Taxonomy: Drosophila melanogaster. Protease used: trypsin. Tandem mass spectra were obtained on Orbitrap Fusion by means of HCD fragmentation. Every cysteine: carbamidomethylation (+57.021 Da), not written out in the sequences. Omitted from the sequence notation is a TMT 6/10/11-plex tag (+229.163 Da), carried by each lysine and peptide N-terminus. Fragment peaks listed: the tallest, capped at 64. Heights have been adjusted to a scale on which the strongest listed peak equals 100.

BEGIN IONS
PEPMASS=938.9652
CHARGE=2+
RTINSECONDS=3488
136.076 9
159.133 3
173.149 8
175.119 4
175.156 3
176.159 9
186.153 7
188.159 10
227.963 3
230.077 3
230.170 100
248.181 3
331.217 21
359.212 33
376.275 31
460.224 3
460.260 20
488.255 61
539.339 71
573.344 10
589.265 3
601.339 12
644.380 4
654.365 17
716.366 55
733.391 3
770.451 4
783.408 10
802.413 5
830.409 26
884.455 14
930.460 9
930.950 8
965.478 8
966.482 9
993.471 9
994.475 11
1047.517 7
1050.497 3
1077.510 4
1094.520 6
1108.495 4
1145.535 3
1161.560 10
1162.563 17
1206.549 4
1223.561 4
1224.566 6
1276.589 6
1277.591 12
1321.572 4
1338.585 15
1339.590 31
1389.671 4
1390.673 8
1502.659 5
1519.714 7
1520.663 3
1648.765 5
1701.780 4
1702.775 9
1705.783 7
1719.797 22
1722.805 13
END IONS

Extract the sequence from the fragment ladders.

From precursor m/z 938.9652 and charge 2+, the neutral mass comes to 1875.916 Da.

The y-ion series, read from the C-terminus, with a start of 19.018 (water plus a proton):
y1 376.275: +357.257 = K(+229.16)
y2 539.339: +163.064 = Y
y3 654.365: +115.026 = D
y4 783.408: +129.043 = E
y5 884.455: +101.047 = T
y6 1047.517: +163.062 = Y
y7 1161.560: +114.043 = N
y8 1276.589: +115.029 = D
y9 1389.671: +113.082 = L/I
MH+ minus the last y ion: 487.25 = a mass that would fit E + E, after taking off the terminal +229.16

b series (read from the N-terminus; start 1.007, a proton):
b1 359.212: +358.205 = E with the terminal +229.16
b2 488.255: +129.043 = E
b3 601.339: +113.084 = L/I
b4 716.366: +115.027 = D
b5 830.409: +114.043 = N
b6 993.471: +163.062 = Y
b7 1094.520: +101.049 = T
b8 1223.561: +129.041 = E
b9 1338.585: +115.024 = D
Whole peptide (MH+, less water) minus the last b ion: 520.33 = a gap that could be K(+229.16) + Y

This spectrum was matched to EEIDNYTEDYK, which has a computed mass of 1875.914 Da. The steps do not tell L from I, so the letters chosen there are not shown by the ladders.

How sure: very strong
Assignments: immonium Y (136.08), int. DN (230.08), intact tag (230.17), a1+ (331.22), b1+ (359.21), y1+ (376.28), a2+ (460.26), b2+ (488.26), y2+ (539.34), a3+ (573.34), b3+ (601.34), y3+ (654.37), b4+ (716.37), y4+ (783.41), a5+ (802.41), b5+ (830.41), y5+ (884.46), a6+ (965.48), a6+ 13C (966.48), b6+ (993.47), b6+ 13C (994.48), y6+ (1047.52), b7+ (1094.52), y7+ (1161.56), b8+ (1223.56), b8+ 13C (1224.57), y8+ (1276.59), b9-NH3+ (1321.57), b9+ (1338.59), y9+ (1389.67)